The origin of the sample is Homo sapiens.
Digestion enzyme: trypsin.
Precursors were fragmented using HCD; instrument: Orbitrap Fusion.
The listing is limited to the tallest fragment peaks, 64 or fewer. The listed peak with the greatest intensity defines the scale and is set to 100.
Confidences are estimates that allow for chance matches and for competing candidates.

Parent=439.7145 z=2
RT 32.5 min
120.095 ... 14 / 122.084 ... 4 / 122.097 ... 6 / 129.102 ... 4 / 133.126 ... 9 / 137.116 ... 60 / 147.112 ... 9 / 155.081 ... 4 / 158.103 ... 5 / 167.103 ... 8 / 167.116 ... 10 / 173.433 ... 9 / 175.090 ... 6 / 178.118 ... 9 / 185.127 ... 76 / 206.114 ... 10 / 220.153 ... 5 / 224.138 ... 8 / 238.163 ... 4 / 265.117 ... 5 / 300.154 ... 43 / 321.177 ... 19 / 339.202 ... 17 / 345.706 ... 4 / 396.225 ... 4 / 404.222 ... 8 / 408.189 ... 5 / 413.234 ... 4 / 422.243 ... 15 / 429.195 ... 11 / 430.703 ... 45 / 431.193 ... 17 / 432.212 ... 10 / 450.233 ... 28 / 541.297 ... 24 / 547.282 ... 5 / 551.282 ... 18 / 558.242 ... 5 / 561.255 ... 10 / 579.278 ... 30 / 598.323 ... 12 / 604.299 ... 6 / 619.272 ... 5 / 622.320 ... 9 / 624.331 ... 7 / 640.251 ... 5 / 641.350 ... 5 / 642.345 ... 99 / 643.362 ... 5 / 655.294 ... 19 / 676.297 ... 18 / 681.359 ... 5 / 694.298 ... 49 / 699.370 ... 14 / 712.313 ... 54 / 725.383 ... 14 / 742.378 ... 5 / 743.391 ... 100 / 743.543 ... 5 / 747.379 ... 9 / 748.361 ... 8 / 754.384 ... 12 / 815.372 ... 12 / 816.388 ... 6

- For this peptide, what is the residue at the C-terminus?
  R = arginine.

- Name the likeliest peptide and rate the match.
  R[+10.0083]GPEEDR[+10.0083], probability 0.99

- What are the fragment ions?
  - y1, 185.127
- y6, 712.313
- b6, 694.298
- precursor-H2O^2+, 430.703
- y2, 300.154
- b5, 579.278
- b4, 450.233
- y5, 655.294
- a5, 551.282
- b6-H2O, 676.297
- y3, 429.195
- y1-H2O, 167.116
- b2, 224.138
- y4, 558.242

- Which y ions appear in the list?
  y1, y2, y3, y4, y5 and y6.

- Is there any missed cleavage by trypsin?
  No.

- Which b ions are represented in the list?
  b2, b4, b5 and b6.